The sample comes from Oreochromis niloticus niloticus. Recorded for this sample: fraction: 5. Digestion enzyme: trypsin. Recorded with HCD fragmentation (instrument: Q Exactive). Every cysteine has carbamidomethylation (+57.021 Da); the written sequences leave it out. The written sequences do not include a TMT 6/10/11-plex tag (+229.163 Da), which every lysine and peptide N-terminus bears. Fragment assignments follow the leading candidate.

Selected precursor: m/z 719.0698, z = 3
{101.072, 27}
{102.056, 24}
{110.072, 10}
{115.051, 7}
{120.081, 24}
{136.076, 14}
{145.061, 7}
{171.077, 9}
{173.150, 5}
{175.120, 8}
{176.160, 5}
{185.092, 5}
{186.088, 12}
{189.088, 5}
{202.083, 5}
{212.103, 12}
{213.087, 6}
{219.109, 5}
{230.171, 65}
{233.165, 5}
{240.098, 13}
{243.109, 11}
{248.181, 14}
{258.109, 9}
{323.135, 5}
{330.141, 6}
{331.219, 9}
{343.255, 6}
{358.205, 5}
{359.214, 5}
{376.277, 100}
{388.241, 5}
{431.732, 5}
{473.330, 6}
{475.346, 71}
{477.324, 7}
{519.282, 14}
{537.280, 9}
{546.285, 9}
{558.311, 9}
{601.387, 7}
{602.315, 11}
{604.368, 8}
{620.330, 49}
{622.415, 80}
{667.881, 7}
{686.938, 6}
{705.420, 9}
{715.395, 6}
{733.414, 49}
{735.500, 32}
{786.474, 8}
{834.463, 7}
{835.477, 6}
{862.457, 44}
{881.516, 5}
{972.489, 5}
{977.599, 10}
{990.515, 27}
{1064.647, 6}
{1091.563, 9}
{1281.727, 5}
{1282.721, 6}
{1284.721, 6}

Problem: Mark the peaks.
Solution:
mz,ion
376.277,y1 +K
475.346,y2 +V
622.415,y3 +F
735.500,y4 +L
977.599,y7 +GGQ
331.219,b1 +T
388.241,b2 +G
519.282,b3 +M
620.330,b4 +T
733.414,b5 +I
862.457,b6 +E
990.515,b7 +Q
1091.563,b8 +T
602.315,b4-H2O
705.420,a5
834.463,a6
115.051,int GG
145.061,int SG
171.077,int TS-H2O
186.088,int GQ
189.088,int TS
202.083,int SGG
240.098,int EQ-H2O
243.109,int GGQ
258.109,int EQ
330.141,int SGGQ
101.072,immonium Q
102.056,immonium E
120.081,immonium F
230.171,intact tag

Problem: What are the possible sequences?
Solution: TGMTIEQTSGGQLFVK [99%]

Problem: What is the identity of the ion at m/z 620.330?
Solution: The ion observed at m/z 620.330 is b4. It represents the first 4 residues (TGMT), charge 1+.

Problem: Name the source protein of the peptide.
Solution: AHNAK nucleoprotein (AHNAK, A0A669F7G2), residues 21 to 36.

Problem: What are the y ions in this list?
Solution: y1, y2, y3, y4 and y7.

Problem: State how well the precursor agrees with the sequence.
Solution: The theoretical value, m/z 719.0660, yields a relative error of +5.3 ppm.